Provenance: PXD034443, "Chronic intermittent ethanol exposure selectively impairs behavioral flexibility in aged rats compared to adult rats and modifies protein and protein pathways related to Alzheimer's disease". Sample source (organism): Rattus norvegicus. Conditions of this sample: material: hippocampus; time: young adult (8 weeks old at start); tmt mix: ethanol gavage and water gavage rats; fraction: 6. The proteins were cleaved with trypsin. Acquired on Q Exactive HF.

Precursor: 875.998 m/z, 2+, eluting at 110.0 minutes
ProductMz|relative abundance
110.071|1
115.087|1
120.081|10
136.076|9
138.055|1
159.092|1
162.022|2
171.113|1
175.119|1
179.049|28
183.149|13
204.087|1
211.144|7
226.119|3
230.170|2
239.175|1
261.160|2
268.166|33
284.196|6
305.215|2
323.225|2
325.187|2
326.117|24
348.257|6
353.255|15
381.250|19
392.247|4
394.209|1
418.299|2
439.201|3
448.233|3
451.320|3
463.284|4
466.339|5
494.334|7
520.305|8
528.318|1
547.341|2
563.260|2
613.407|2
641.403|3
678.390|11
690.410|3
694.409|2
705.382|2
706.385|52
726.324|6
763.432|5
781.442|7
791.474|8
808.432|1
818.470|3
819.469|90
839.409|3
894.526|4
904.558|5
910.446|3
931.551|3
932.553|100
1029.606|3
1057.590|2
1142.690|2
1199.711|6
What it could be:
- [TMTpro]-SAGWIIPIGLLFC[Carbamidomethyl] (confidence 0.99)
Mods: a TMTpro tag on the N-terminus and carbamidomethylation on C13
Backbone bonds with an ion: 12 of 12
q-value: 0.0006
Observed mass: 1749.981 Da
Peptide ends: one end was not made by the enzyme
Peak labels: imm(F) = 120.08, imm(W) = 159.09, internal IG = 171.11, y1 = 179.05, internal IP-CO = 183.15, internal IP = 211.14, internal LF = 261.16, internal PIG = 268.17, internal IGL = 284.20, intact tag = 305.22, y2 = 326.12, internal IPIG = 381.25, b1 = 392.25, y3 = 439.20, b2 = 463.28, internal PIGLL = 494.33, b3 = 520.31, internal PIGLLF = 641.40, a4 = 678.39, b4 = 706.39, a5 = 791.47, b5 = 819.47, a6 = 904.56, b6 = 932.55, b7 = 1029.61, b8 = 1142.69, b9 = 1199.71